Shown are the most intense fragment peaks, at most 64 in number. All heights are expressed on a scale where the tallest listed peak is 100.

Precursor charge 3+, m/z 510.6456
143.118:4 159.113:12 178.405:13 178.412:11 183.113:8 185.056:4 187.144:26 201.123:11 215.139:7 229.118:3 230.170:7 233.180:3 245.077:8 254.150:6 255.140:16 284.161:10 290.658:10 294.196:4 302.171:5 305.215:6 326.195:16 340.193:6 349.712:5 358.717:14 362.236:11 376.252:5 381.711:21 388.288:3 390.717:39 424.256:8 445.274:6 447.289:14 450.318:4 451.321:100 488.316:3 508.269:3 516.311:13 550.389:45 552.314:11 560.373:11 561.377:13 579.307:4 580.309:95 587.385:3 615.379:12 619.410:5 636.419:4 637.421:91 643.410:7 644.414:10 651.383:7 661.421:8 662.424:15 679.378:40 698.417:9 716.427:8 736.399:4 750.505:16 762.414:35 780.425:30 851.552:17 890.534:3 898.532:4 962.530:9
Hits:
1. (tmtpro)-GM(ox)AVTISVK(tmtpro) (almost certain, 99%)
Modified residues: a TMTpro tag on the N-terminus, oxidation on M2 and a TMTpro tag on K9 | Elemental formula: C55[13C]14H122N12[15N]4O19S | Theoretical neutral mass: 1528.9144 Da | Bonds covered: 7 of 8 | Source protein: Interleukin-18 (IL18, Q14116) | Residues: 95-103 | Organism: Homo sapiens | Order taken from the database: M2-A3
Labelled peaks:
- 183.113: internal VT-18
- 187.144: internal TI-28
- 201.123: internal VT
- 215.139: internal TI
- 284.161: internal TIS-18
- 302.171: internal TIS
- 305.215: intact tag
- 362.236: b1
- 445.274: b2-64
- 451.321: y1
- 516.311: b3-64
- 550.389: y2
- 552.314: a3
- 580.309: b3
- 615.379: b4-64
- 619.410: y3-18
- 637.421: y3
- 651.383: a4
- 679.378: b4
- 716.427: b5-64
- 750.505: y4
- 762.414: b5-18
- 780.425: b5
- 851.552: y5
- 962.530: b7-18

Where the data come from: Biological source: Homo sapiens. Experimental condition: strain: HCT116; material: cell lysate; extract: soluble fraction after 48-58 °C heat gradient; multiplexed treatments: water control, O-acetyl-ADP-ribose, ADP-ribose, nicotinamide, NAD, AMP (1 mM each). The protease here was trypsin. For these measurements the instrument was Orbitrap Fusion Lumos and fragmentation was done by HCD.